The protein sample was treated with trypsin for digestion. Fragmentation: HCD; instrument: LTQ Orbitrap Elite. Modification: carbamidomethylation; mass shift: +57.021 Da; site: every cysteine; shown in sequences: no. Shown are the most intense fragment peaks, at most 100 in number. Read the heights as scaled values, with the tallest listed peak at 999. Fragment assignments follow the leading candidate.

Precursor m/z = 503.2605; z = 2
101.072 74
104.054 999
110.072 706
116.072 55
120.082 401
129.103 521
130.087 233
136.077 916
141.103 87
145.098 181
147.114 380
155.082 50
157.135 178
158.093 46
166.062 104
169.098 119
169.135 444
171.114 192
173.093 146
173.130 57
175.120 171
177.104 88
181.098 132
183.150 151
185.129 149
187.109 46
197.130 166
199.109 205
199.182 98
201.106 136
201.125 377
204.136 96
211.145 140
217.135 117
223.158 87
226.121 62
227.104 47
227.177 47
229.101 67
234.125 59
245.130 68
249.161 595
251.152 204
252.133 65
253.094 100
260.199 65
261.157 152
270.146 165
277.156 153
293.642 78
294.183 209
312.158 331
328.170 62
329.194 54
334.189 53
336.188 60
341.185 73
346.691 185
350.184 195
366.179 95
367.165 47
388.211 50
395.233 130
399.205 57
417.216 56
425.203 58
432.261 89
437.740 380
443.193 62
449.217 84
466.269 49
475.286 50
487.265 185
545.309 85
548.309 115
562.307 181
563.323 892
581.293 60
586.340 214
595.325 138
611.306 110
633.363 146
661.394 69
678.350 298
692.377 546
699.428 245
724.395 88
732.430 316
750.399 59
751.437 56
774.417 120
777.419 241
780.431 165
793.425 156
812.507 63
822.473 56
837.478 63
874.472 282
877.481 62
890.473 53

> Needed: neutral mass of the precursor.
The neutral mass is 1004.506 Da, from (m/z − 1.00728) × 2.

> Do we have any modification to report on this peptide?
None to report.

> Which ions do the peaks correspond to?
imm M 104.054; imm F 120.082; y(1)-H2O 129.103; y(1)-NH3 130.087; y(1) 147.114; a(2) 201.106; b(2) 229.101; internal PAT 270.146; y(2)-NH3 277.156; y(2) 294.183; internal PVD 312.158; b(3) 328.170; y(3) 395.233; internal PATF 417.216; y(8)(2+) 437.740; y(4) 466.269; y(5)-H2O 545.309; y(5) 563.323; internal PVDPAT 581.293; y(6) 678.350; y(7) 777.419; y(8) 874.472

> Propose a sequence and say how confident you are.
MPVDPATFK
Confidence in the match: very high, 99%
Alternatives: n/a

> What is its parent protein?
Cytochrome c oxidase subunit (CAALFM_C604250WA, A0A1D8PQD5), residues 1 to 9.

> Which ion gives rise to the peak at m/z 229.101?
Peak at m/z 229.101, assigned b(2): the first 2 residues (MP), charge 1+.

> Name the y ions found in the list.
y1, y2, y3, y4, y5, y6, y7 and y8.